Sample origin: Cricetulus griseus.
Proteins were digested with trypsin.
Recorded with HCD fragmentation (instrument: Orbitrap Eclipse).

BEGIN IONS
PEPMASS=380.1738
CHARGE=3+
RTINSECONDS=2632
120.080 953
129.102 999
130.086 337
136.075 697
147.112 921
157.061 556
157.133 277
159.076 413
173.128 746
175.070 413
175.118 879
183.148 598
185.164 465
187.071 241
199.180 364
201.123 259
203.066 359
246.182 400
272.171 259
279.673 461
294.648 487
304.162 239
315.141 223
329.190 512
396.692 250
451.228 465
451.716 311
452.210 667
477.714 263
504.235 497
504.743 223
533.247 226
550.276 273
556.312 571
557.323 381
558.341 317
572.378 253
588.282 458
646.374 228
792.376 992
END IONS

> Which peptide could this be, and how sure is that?
MSQGFHFER
ID confidence: 99%
Close rivals: none found

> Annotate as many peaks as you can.
- 120.080: imm F
- 175.118: y1+
- 294.648: y4++
- 304.162: y2+
- 396.692: y6++
- 451.228: y3+
- 451.716: y7-H2O++
- 452.210: y7-NH3++
- 504.235: y8++
- 588.282: y4+
- 792.376: y6+

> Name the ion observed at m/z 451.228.
The signal at m/z 451.228 corresponds to y3+, namely the last 3 residues (FER), charge 1+.

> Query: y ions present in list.
y1, y2, y3, y4, y6 and y8.

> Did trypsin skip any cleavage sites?
No missed cleavages.

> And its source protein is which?
Eukaryotic translation initiation factor 4 gamma, 3 (Eif4g3, A0A8C2N0C6), residues 675 to 683.